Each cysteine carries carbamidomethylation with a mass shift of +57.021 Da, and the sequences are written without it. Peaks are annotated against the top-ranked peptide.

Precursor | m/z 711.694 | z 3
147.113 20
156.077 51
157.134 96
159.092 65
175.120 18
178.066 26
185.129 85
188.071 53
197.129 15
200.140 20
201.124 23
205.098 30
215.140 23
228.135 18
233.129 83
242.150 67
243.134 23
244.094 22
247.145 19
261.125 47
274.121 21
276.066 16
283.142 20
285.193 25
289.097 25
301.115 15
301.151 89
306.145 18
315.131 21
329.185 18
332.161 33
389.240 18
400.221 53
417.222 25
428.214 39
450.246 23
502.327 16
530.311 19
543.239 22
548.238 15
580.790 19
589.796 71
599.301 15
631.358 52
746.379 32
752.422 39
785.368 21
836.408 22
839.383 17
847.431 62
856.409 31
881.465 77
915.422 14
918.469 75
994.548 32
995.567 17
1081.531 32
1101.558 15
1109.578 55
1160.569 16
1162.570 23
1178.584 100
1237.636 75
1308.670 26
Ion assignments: 175.120 y1 +R, 417.222 y3 +QN, 530.311 y4 +I, 631.358 y5 +T, 746.379 y6 +D, 847.431 y7 +T, 918.469 y8 +A, 1081.531 y9 +Y, 1178.584 y10 +P, 589.796 y10(2+), 301.115 b3 +NGE, 543.239 b5 +EL, 785.368 b7 +LE, 856.409 b8 +A, 1160.569 y10-18, 580.790 y10-18(2+), 839.383 b8-17, 332.161 int PYA, 548.238 int PYATD
Best match: NGEELLEAVPYATDTIQNR
Match confidence: secure
Also possible: -
PTMs: none
Theoretical neutral mass: 2132.0386 Da
Bonds covered: 13 of 18
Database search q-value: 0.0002
Protein match: Spectrin beta chain (NEMVEDRAFT_v1g165235, A7S1C0)
Protein positions: 673-691
Organism: Nematostella vectensis
Order not shown by the fragments: N1-E3, E4-L5, L6-E7, Q17-N18
Another precursor seems to contribute: LAGADIESYLLEK (2+, m/z 711.39): 147.113 y1, 185.129 b2, 242.150 b3, 389.240 y3, 428.214 b5, 502.327 y4, 752.422 y6, 881.465 y7, 994.548 y8, 1109.578 y9, 1237.636 y11, 1308.670 y12

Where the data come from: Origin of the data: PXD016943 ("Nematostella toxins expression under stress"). The material is from Nematostella vectensis. The study asks how abiotic stress affects venom (toxin) production in the sea anemone Nematostella vectensis from populations along a latitudinal cline. For proteomics, female polyps from a Massachusetts and a North Carolina population were exposed to a combined stress (heat, salinity, UV) or kept at control conditions, and their proteomes were compared by label-free quantification, with control and stress samples run in pairs and technical triplicates. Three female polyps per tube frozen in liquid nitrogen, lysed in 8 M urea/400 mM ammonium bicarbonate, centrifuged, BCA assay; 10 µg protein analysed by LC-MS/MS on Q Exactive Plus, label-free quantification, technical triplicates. Conditions of this sample: material: whole polyps (3 females pooled); strain: North Carolina population; treatment: control (20 °C, normal conditions). Protease for the digest: trypsin. For these spectra the fragmentation method was HCD.